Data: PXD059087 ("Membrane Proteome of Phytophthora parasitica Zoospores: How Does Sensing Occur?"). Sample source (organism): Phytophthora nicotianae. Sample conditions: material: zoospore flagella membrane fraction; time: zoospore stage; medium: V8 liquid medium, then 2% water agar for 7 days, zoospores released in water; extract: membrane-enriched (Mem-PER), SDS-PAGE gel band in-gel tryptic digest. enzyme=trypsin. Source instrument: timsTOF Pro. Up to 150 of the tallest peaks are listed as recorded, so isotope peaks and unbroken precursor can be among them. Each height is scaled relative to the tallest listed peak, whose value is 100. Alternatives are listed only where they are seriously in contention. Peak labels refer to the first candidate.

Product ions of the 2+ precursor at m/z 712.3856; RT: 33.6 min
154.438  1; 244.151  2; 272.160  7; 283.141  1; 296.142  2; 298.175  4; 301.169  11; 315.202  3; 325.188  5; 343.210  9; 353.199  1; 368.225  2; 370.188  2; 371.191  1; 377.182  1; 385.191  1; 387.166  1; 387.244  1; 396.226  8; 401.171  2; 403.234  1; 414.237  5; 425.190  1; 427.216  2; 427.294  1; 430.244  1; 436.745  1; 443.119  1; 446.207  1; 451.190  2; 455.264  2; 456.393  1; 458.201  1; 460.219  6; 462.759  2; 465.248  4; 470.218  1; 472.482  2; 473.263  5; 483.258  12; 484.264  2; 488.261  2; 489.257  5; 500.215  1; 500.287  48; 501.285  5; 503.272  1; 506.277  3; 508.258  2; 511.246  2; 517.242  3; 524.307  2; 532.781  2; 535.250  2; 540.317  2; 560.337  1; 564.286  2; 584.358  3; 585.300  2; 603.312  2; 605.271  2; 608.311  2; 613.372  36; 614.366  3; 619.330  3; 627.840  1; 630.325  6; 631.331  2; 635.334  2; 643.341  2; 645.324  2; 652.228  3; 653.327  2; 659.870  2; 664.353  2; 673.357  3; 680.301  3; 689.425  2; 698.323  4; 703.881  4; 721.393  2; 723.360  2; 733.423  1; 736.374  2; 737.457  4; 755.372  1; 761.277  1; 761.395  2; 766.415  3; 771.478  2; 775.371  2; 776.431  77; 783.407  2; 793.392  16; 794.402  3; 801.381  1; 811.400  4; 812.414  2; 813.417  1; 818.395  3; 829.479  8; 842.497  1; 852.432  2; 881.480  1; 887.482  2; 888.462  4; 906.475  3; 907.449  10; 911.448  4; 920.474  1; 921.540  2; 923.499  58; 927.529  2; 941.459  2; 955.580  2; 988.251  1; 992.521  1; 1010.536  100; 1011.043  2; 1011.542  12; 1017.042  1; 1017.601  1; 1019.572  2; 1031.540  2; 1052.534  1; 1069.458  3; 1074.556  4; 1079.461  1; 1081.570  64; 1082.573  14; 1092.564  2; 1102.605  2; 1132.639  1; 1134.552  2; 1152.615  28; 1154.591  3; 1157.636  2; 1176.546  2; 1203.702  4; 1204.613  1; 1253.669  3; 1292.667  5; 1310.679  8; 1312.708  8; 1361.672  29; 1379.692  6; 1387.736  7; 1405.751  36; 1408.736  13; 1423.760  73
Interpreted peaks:
403.234 → y3 +LDR
500.287 → y4 +P
613.372 → y5 +L
776.431 → y6 +Y
923.499 → y7 +F
1010.536 → y8 +S
1081.570 → y9 +A
1152.615 → y10 +A
1253.669 → y11 +T
1310.679 → y12 +G
272.160 → b3 +IGT
414.237 → b5 +AA
811.400 → b8 +SFY
992.521 → y8-H2O
532.781 → y9-NH3(2+)
1292.667 → y12-H2O
325.188 → b4-H2O
396.226 → b5-H2O
483.258 → b6-H2O
630.325 → b7-H2O
793.392 → b8-H2O
906.475 → b9-H2O
783.407 → a8
703.881 → parent-NH3(2+)
1423.760 → parent
377.182 → int(AASF)
484.264 → b6-H2O iso1
631.331 → b7-H2O iso1
794.402 → b8-H2O iso1
1011.542 → y8 iso1
1082.573 → y9 iso1
Peptide call: IGTAASFYLPLDR (confidence 0.99)
Modifications: none | Formula: C66H102N16O19 | Calculated monoisotopic mass: 1422.7507 Da | Mass error: +4.2 ppm | Matched intensity: 62% | Bonds covered: 10 of 12 | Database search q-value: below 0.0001 | Neutral mass: 1422.757 Da | Residues the ladder does not order: L11-R13